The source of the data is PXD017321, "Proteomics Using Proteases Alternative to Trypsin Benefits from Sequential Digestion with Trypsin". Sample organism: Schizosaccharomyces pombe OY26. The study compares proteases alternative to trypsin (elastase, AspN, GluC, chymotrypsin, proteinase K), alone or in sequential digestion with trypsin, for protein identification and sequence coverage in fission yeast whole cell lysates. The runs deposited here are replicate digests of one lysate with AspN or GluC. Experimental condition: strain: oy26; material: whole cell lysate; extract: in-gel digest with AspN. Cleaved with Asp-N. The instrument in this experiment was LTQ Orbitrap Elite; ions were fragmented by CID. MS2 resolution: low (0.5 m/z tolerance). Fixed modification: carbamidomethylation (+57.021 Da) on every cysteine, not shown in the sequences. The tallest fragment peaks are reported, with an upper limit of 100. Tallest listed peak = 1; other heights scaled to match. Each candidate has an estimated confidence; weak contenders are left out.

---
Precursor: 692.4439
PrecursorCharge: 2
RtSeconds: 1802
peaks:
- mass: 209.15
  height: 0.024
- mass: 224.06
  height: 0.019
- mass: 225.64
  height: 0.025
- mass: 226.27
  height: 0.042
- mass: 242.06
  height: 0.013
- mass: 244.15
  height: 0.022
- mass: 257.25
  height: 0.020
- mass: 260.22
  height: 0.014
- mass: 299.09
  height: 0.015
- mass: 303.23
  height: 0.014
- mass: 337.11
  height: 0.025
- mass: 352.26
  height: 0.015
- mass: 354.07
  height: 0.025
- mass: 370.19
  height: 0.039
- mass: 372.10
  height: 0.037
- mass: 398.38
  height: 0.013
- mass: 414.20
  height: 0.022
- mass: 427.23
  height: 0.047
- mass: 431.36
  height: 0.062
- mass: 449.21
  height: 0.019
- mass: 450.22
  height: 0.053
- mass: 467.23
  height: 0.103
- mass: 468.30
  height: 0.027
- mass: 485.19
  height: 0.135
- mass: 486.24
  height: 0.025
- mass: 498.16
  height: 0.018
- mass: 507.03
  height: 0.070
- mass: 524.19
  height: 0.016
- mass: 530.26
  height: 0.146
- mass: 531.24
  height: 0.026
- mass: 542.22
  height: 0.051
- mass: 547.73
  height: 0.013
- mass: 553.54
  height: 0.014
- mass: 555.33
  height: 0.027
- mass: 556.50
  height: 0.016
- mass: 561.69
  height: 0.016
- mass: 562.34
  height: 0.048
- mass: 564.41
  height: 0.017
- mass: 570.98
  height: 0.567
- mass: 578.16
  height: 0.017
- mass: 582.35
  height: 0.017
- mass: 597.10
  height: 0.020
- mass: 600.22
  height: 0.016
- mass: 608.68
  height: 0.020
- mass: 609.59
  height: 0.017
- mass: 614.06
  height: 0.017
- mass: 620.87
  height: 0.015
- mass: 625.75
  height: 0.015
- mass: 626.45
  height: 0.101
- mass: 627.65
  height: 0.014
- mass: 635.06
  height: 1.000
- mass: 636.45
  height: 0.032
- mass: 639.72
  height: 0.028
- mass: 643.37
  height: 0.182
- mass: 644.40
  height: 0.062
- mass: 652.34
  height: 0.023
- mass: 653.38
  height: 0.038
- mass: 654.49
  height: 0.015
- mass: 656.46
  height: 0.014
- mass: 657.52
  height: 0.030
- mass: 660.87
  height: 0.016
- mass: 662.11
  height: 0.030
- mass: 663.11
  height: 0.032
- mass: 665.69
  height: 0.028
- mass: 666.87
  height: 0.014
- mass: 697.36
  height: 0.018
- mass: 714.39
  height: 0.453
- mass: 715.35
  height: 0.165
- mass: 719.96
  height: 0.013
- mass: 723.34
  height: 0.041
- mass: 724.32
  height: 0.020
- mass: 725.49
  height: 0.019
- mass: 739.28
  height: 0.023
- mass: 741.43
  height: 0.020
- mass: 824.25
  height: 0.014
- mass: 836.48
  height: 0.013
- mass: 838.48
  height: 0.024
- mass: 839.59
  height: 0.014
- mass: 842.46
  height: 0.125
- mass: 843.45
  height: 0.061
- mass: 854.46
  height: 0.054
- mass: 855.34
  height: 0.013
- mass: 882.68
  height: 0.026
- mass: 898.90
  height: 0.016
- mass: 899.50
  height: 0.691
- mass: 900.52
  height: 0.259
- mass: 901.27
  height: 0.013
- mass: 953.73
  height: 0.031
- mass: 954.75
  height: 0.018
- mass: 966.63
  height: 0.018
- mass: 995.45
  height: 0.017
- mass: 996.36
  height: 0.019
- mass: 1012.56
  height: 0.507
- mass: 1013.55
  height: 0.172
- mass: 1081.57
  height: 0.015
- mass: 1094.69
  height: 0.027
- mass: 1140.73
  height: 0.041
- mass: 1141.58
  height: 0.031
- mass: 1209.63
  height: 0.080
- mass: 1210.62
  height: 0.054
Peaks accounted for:
530.26: y4+
643.37: y5+
714.39: y6+
842.46: y7+
899.50: y8+
450.22: y8++
1012.56: y9+
1140.73: y10+
570.98: y10++
635.06: y11++
244.15: b2+
372.10: b3+
485.19: b4+
542.22: b5+
854.46: b8+
1209.63: b11+
414.20: y3-NH3+
354.07: b3-H2O+
467.23: b4-H2O+
652.34: b6-H2O+
653.38: b6-NH3+
723.34: b7-H2O+
626.45: y5-NH3+ or y11-NH3++
486.24: b4+ isotope
531.24: y4+ isotope
644.40: y5+ isotope
654.49: b6-NH3+ isotope
715.35: y6+ isotope
843.45: y7+ isotope
855.34: b8+ isotope
900.52: y8+ isotope
1013.55: y9+ isotope
1141.58: y10+ isotope
1210.62: b11+ isotope
Assignment: DKKLGKAIVQKR
Posterior probability: 99%
Close rivals: none
Calculated mass: 1382.8722 Da
Cleavages seen: 9 of 11
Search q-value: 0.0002
Protein match: Probable arginine--tRNA ligase, cytoplasmic (mrs1, O74781)
Position in protein: 342-353
Observed mass: 1382.873 Da